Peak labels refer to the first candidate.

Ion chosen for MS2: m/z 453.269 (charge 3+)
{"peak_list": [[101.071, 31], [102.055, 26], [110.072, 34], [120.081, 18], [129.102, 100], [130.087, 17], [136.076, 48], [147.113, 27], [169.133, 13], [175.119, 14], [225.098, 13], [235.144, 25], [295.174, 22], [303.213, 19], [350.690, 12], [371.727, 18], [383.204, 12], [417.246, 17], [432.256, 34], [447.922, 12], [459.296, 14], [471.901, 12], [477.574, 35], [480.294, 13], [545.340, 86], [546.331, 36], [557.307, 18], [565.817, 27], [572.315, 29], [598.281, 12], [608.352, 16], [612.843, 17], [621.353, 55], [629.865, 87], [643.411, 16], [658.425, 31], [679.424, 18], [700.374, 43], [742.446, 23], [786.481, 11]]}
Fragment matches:
y1-H2O 129.102
y10^2 629.865
y4 545.340
y10-NH3^2 621.353
b6 700.374
y3 432.256
y5 658.425
imm(Q) 101.071
b5 572.315
y1 147.113
imm(E) 102.055
y2 303.213
y1-NH3 130.087
b6^2 350.690
y6 786.481
Assignment: VSRTQQLLERK
Assignment confidence: almost certain, 99%
Could also be: none
Modifications: none; Theoretical neutral mass: 1356.7837 Da; Intensity explained: 55%; Bond coverage: 7 of 10; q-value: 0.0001; Protein match: Large ribosomal subunit protein mL38 (MRPL38, Q96DV4); Location: 97-107; Organism: Homo sapiens; Precursor neutral mass: 1356.785 Da; Order not shown by the fragments: S2-Q5

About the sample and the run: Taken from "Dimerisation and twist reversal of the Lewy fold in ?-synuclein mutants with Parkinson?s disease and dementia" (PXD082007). The biological source of the sample is Homo sapiens. Conditions of this sample: material: brain; extract: sarkosyl-insoluble fraction; method: label-free LC-MS/MS, Q Exactive Plus. Digest: trypsin. Fragmentation | HCD.